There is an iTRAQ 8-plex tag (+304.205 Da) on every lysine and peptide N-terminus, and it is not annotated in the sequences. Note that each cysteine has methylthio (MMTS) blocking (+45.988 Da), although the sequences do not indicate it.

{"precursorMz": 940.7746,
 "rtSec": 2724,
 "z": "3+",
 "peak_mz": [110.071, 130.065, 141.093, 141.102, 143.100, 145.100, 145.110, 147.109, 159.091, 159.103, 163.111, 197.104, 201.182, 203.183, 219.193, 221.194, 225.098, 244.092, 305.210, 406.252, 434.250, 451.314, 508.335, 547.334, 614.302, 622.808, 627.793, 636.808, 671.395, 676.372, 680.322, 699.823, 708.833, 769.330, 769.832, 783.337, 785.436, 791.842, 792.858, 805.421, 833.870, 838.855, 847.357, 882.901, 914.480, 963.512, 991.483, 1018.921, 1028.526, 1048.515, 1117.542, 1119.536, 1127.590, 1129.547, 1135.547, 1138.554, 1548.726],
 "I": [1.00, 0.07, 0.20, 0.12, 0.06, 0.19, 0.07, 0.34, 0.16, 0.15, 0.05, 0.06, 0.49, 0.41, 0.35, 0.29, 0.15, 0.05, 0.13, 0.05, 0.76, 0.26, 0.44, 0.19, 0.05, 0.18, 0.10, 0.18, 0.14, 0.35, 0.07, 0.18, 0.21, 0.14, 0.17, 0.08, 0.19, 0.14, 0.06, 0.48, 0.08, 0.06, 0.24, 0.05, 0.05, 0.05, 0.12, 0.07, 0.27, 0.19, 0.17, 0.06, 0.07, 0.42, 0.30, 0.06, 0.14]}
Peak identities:
- 451.314: y1 +K
- 508.335: y2 +G
- 671.395: y3 +Y
- 785.436: y4 +N
- 914.480: y5 +E
- 1028.526: y6 +N
- 1127.590: y7 +V
- 434.250: b1 +E
- 547.334: b2 +I
- 676.372: b3 +E
- 805.421: b4 +E
- 991.483: b5 +W
- 1048.515: b6 +G
- 1135.547: b7 +S
- 636.808: b8(2+) +H
- 680.322: b9(2+) +S
- 708.833: b10(2+) +G
- 783.337: b11(2+) +C
- 847.357: b12(2+) +Q
- 1117.542: b7-H2O
- 627.793: b8-H2O(2+)
- 699.823: b10-H2O(2+)
- 838.855: b12-NH3(2+)
- 406.252: a1
- 197.104: int SH-CO
- 225.098: int SH
- 244.092: int NE
- 110.071: imm H
- 159.091: imm W
- 305.210: cleaved tag
Candidates:
  EIEEWGSHSGCQVNENYGK (99%)
Formula: C106[13C]14H182N32[15N]2O40S2
Theoretical neutral mass: 2819.3104 Da
Matched intensity: 60%
Backbone bonds with an ion: 18 of 18
Measured neutral mass: 2819.302 Da

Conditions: The sample was obtained from Trichinella pseudospiralis. The sample: material: excretory-secretory products of muscle larvae; time: muscle larva stage; isolates mixed: USA, Australia, Russia (2 channels each). The digestion used trypsin. Source instrument: Q Exactive.